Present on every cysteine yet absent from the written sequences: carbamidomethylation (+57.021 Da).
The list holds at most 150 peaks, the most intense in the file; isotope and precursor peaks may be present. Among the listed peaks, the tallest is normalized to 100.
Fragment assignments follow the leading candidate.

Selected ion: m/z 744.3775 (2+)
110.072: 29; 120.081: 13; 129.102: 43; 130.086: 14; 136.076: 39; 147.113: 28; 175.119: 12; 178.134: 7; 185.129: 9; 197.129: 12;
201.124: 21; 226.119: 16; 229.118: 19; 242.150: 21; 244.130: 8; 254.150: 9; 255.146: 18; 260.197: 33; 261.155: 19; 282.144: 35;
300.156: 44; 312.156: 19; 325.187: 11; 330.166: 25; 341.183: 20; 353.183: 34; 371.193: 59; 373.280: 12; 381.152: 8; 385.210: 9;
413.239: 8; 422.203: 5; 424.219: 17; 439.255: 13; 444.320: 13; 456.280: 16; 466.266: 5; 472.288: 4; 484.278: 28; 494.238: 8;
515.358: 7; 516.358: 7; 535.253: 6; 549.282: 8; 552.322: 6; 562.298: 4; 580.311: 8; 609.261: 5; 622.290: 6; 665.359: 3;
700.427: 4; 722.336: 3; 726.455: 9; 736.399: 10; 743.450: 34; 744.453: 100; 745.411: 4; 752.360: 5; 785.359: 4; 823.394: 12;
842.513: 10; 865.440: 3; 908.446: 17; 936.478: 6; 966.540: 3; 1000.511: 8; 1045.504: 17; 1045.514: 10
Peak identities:
y1 +K	147.11
y2 +N	261.16
y3 +Y	424.22
y5 +LQ	665.36
y6 +A	736.40
y8 +GN[+0.9840]	908.45
y9 +H	1045.50
b3 +LTD	330.17
b5 +IH	580.31
b7 +GN[+0.9840]	752.36
b8 +A	823.39
b9 +L	936.48
y1-H2O	129.10
y1-NH3	130.09
y2-NH3	244.13
y4-NH3	535.25
b2-H2O	197.13
b3-H2O	312.16
b5-H2O	562.30
int N[+0.9840]AL	300.16
int HGN[+0.9840]A	381.15
immonium H	110.07
immonium Y	136.08
Rank 1: LTDIHGN[+0.9840]ALQYNK
Probability correct: 98%
Mods: deamidation on N7 | Formula: C65H102N18O22 | Calculated monoisotopic mass: 1486.7416 Da | Mass error: -0.8 ppm | Intensity explained: 36% | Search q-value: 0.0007 | Protein's organism: Mus musculus | Observed mass: 1486.740 Da

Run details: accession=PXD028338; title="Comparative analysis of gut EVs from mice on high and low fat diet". The sample under study is from Mus musculus. The study asks whether the gut senses metabolic changes and passes them to other tissues through extracellular vesicles. Small intestine-derived extracellular vesicles from mice fed a low-fat diet (healthy) or a high-fat diet (diet-induced prediabetes) were compared by label-free proteomics, with three mice per diet. Sample details: material: small intestine-derived extracellular vesicles; treatment: high-fat diet; extract: ultracentrifugation and sucrose cushion EV pellet. Cleaved with trypsin. Instrument used: Q Exactive HF.